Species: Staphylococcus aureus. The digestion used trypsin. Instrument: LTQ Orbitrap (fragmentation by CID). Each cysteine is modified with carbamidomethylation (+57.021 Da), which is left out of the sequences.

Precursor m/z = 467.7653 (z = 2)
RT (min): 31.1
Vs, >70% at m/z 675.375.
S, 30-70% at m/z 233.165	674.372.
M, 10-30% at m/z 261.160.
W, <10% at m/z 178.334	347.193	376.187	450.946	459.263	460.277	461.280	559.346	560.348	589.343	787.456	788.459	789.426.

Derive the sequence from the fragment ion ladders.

For precursor m/z 467.7653 and charge 2+: neutral mass 933.516 Da.

y series read C-terminus first; origin at water plus a proton (19.018):
y? 347.193: +328.175 = a stretch of undetermined residues
y? 460.277: +113.084 = L/I
y? 559.346: +99.069 = V
y? 674.372: +115.026 = D
y? 787.456: +113.084 = L/I
Subtracting the last y ion from MH+: 147.07 = F

b-ion series, N-terminus onward, starting at 1.007 (a proton):
b2 261.160: +260.153 = a gap, perhaps F + L/I
b3 376.187: +115.027 = D

The steps fix FLDVL(328.175 Da), where a mass stands for residues that they leave open. Read L as L or I.

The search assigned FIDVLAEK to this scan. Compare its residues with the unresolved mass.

328.175: AEK, 328.175 by calculation
The whole peptide comes to 933.517 Da, against 933.516 measured.

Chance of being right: 0.99
Explained peaks: 233.17 (a2), 261.16 (b2), 347.19 (y3), 376.19 (b3), 460.28 (y4), 559.35 (y5), 674.37 (y6), 787.46 (y7)